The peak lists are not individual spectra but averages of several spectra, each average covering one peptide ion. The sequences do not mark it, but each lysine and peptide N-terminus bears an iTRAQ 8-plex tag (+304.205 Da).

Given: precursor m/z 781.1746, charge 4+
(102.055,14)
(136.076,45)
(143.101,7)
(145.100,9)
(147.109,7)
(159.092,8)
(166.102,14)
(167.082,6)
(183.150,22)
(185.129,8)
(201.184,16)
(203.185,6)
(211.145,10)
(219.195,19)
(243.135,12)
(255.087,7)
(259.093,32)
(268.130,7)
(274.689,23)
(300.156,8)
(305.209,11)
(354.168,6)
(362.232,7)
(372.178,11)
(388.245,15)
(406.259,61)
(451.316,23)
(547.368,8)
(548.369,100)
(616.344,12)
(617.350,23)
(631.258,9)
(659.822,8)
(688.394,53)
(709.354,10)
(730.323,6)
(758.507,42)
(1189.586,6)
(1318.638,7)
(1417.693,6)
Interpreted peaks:
451.32,y1
548.37,y2
274.69,y2²⁺
758.51,y4
406.26,b1
617.35,b4
688.39,b5
1189.59,b10
1318.64,b11
1417.69,b12
183.15,int(PL-CO)
185.13,int(LA)
211.15,int(PL)
243.14,int(LE)
259.09,int(EE)
300.16,int(ALD)
354.17,int(LEE-H2O)
372.18,int(LEE)
631.26,int(PSTSEE)
102.06,E immonium
136.08,Y immonium
305.21,whole tag
Top hit: TPGGAPSTSEEVLEELALDYPLPK 90%
Chemical formula: C126[13C]14H225N31[15N]2O46; Explained intensity: 76%; Protein: DNA polymerase I (polA, P00582); Location: 602-625; Organism: Escherichia coli; Residues the ladder does not order: P2-G4, P6-E10, L13-Y20, P21-L22

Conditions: Sample source (organism): Escherichia coli. Ions fragmented via HCD.